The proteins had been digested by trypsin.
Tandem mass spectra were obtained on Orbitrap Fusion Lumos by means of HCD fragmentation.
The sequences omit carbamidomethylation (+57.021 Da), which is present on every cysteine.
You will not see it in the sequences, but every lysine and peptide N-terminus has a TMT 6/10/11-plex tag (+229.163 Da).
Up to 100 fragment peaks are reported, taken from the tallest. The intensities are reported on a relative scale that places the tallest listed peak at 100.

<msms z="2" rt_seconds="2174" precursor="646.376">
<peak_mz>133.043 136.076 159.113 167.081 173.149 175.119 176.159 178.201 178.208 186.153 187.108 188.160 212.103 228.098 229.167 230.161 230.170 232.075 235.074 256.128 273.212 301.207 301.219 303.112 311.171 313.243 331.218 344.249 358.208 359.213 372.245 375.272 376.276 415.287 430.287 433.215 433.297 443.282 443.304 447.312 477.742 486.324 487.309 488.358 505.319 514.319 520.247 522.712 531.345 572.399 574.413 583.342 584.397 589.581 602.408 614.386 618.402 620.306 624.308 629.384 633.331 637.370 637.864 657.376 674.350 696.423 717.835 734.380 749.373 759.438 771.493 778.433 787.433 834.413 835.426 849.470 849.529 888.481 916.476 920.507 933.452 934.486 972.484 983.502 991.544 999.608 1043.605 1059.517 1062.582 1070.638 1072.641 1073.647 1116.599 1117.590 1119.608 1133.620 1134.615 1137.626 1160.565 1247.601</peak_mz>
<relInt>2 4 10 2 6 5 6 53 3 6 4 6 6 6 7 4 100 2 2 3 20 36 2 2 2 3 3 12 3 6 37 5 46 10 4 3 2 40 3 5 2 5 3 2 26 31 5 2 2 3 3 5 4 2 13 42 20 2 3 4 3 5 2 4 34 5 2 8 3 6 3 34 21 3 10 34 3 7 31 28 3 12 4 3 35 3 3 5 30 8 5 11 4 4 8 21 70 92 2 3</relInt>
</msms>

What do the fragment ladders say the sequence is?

For the precursor at m/z 646.376 in charge state 2+, the neutral mass is 1290.737 Da.

The y series goes from the C-terminus, and its starting value is water plus a proton (19.018):
y1 376.276: +357.258 = K(+229.16)
y2 505.319: +129.043 = E
y3 618.402: +113.083 = L/I
y4 778.433: +160.031 = C(+57.02)
y5 849.470: +71.037 = A
y6 920.507: +71.037 = A
y7 991.544: +71.037 = A
From the last y ion to the intact peptide (MH+): 300.20 = A with the terminal +229.16

b ladder as read from the N-terminus, with a proton (1.007) as the base:
b1 301.207: +300.200 = A with the terminal +229.16
b2 372.245: +71.038 = A
b3 443.282: +71.037 = A
b4 514.319: +71.037 = A
b5 674.350: +160.031 = C(+57.02)
b6 787.433: +113.083 = L/I
b7 916.476: +129.043 = E
MH+ minus water minus the last b ion: 357.26 = K(+229.16)

The matched sequence, AAAACLEK, has a theoretical mass of 1290.737 Da. These steps cannot tell L from I.

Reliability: 99%
Peak assignments:
imm(C(cam))	133.043
intact tag	230.170
int(AC)	232.075
a1	273.212
b1	301.207
int(AAC)	303.112
a2	344.249
b2	372.245
y1	376.276
a3	415.287
b3	443.282
a4	486.324
y2-H2O	487.309
y2	505.319
b4	514.319
y3	618.402
prec-H2O++	637.370
prec-NH3++	637.864
b5	674.350
a6	759.438
y4	778.433
b6	787.433
y5	849.470
a7	888.481
b7	916.476
y6	920.507
y7	991.544